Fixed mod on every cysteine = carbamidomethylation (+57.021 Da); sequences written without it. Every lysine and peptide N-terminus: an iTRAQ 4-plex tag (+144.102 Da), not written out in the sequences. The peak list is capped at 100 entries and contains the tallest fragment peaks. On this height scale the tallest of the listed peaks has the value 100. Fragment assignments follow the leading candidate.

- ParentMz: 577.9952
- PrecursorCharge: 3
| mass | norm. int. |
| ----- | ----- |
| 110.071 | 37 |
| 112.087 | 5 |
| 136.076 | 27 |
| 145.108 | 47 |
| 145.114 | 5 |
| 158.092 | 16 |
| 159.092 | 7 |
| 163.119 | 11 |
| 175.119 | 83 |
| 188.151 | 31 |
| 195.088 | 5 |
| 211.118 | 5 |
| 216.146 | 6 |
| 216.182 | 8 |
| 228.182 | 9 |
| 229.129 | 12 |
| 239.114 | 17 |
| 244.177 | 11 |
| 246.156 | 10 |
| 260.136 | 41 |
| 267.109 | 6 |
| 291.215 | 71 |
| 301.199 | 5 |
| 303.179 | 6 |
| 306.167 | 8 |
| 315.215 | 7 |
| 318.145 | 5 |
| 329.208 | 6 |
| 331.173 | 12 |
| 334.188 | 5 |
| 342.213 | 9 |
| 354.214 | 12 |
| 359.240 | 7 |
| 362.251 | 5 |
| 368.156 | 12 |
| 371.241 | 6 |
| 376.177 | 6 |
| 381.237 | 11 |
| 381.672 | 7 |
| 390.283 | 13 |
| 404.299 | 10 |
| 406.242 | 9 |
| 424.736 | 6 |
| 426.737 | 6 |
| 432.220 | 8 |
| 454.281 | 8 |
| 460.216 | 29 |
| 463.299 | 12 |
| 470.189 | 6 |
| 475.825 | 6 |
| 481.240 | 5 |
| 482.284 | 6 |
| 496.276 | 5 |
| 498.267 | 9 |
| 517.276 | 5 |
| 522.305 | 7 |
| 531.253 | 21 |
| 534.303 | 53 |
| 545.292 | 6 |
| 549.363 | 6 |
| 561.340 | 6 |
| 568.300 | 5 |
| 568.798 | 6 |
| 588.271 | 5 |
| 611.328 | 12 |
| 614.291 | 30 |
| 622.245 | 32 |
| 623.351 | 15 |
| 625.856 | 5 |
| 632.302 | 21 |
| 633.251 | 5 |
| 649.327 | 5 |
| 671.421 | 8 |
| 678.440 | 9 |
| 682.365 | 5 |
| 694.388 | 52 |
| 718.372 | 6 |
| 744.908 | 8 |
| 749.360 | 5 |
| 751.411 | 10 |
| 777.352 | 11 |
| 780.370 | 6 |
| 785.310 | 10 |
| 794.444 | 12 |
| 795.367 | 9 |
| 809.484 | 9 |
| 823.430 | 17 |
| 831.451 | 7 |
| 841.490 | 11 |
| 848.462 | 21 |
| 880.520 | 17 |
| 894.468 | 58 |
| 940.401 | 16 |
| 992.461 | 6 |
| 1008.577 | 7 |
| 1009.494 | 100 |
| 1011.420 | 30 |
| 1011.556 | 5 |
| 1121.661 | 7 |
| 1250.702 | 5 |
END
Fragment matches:
110.071: Imm-H
145.108: tag ion
216.182: a1+
244.177: b1+
291.215: y1+
306.167: b4++
368.156: internal THE
406.242: y2+
426.737: b6++
481.240: internal THEL
482.284: b3+
496.276: y6-NH3++
561.340: y7++
611.328: b4+
625.856: y8++
678.440: y3+
694.388: y9++
744.908: y10++
809.484: y4+
880.520: y5+
1008.577: y6+
1121.661: y7+
1250.702: y8+
Suggested sequence: VTHELQAMKDK
Chance of being right: 99%
Alternative assignments: n/a
Modifications: only the fixed ones
Formula: C67[13C]9H130N19[15N]3O21S
Calculated monoisotopic mass: 1730.9715 Da
Explained intensity: 25%
Bonds covered: 10 of 10
Protein: 26S proteasome regulatory subunit 6A (Psmc3, O88685)
Location: 65-75
Species: Mus musculus
Measured neutral mass: 1730.964 Da
Residues whose order the peaks leave open: none

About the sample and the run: Origin (species): Mus musculus. The sample: material: sperm; itraq mix: Cmtm4 knockout and wild type. Proteins were cut into peptides with trypsin. Instrument of acquisition: Q Exactive.